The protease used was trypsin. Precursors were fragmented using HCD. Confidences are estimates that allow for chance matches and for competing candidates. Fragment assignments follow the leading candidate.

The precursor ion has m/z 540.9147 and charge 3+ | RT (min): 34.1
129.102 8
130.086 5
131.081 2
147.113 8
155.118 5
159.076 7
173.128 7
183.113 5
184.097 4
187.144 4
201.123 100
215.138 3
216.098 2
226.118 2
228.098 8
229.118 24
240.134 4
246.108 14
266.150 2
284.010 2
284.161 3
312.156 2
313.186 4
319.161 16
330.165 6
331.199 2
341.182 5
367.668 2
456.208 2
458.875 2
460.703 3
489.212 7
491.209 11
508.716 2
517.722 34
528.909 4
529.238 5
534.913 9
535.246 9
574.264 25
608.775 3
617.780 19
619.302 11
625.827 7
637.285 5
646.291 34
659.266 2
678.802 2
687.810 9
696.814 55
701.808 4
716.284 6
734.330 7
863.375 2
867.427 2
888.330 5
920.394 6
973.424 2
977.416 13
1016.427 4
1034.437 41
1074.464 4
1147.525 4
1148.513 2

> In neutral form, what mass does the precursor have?
M = (m/z − 1.00728) × 3 = 1619.722 Da.

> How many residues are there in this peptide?
Peptide length = 17 residues.

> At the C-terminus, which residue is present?
Residue: lysine (K).

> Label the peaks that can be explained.
m/z 147.113: y1
m/z 319.161: y3
m/z 491.209: y5
m/z 246.108: y5²⁺
m/z 619.302: y6
m/z 734.330: y7
m/z 367.668: y7²⁺
m/z 863.375: y8
m/z 920.394: y9
m/z 460.703: y9²⁺
m/z 977.416: y10
m/z 489.212: y10²⁺
m/z 1034.437: y11
m/z 517.722: y11²⁺
m/z 1147.525: y12
m/z 574.264: y12²⁺
m/z 617.780: y13²⁺
m/z 646.291: y14²⁺
m/z 696.814: y15²⁺
m/z 229.118: b2
m/z 330.165: b3
m/z 129.102: y1-H2O
m/z 130.086: y1-NH3
m/z 1016.427: y11-H2O
m/z 508.716: y11-H2O²⁺
m/z 608.775: y13-H2O²⁺
m/z 637.285: y14-H2O²⁺
m/z 687.810: y15-H2O²⁺
m/z 312.156: b3-H2O
m/z 456.208: b5-H2O
m/z 201.123: a2
m/z 534.913: prec-H2O³⁺
m/z 535.246: prec-NH3³⁺
m/z 131.081: int(TG-CO)
m/z 159.076: int(TG)
m/z 187.144: int(LT-CO)
m/z 215.138: int(LT)

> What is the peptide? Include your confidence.
N(+0.98)LTGSLGGGEDKGDGDK
Posterior probability: 99%
Runners-up: nothing close

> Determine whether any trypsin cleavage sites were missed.
1 skipped, after K12.

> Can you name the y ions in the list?
y1, y3, y5, y6, y7, y8, y9, y10, y11, y12, y13, y14 and y15.

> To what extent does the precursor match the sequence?
The error is -3.2 ppm, given a calculated m/z of 540.9164.

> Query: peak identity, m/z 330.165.
mz=330.165; ion=b3; description=the first 3 residues (NLT), charge 1+